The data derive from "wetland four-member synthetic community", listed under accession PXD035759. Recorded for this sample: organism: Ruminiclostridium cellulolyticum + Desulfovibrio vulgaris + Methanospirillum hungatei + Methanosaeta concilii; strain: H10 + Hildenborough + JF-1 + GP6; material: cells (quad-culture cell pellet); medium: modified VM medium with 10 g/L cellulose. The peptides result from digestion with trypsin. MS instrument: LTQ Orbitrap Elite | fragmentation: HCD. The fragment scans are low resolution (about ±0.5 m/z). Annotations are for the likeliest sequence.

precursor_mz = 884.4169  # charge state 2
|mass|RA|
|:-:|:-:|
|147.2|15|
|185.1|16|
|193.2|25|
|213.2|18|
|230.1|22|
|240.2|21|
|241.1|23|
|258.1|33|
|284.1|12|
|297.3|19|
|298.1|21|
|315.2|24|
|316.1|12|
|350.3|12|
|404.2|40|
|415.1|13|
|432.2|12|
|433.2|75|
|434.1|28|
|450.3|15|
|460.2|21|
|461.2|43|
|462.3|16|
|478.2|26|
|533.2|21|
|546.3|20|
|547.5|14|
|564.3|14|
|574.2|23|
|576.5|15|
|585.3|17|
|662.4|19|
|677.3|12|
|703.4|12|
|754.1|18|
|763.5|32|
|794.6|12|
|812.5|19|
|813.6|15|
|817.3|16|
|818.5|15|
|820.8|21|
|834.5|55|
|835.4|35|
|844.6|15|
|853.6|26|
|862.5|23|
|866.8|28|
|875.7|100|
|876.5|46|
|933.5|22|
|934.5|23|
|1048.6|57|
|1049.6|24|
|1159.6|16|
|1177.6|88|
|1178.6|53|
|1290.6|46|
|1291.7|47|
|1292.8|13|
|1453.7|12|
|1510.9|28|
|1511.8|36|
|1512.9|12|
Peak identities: y1 (147.2); y4 (404.2); y5 (533.2); y6 (662.4); y7 (763.5); y8 (834.5); y9 (933.5); y10 (1048.6); y11 (1177.6); y12 (1290.6); y13 (1453.7); y14 (1510.9); b2 (258.1); b3 (315.2); b4 (478.2); b8 (934.5); y11-H2O (1159.6); b2-H2O (240.2); b2-NH3 (241.1); b3-H2O (297.3); b3-NH3 (298.1); b4-H2O (460.2); b4-NH3 (461.2); b5-NH3 (574.2); b6-NH3 (703.4); b7-H2O (817.3); a2 (230.1); a4 (450.3); p-H2O^2+ (875.7); b4-NH3 isotope (462.3); y10 isotope (1049.6); y11 isotope (1178.6)
Ranked matches:
1. QEGYIEDVATEEGSIK | 99%
Chemical formula: C75H118N18O31; Calculated monoisotopic mass: 1766.8210 Da; Error: -1.0 ppm; Explained intensity: 59%; Bonds covered: 12 of 15; Species: Nitratidesulfovibrio vulgaris; Neutral mass: 1766.819 Da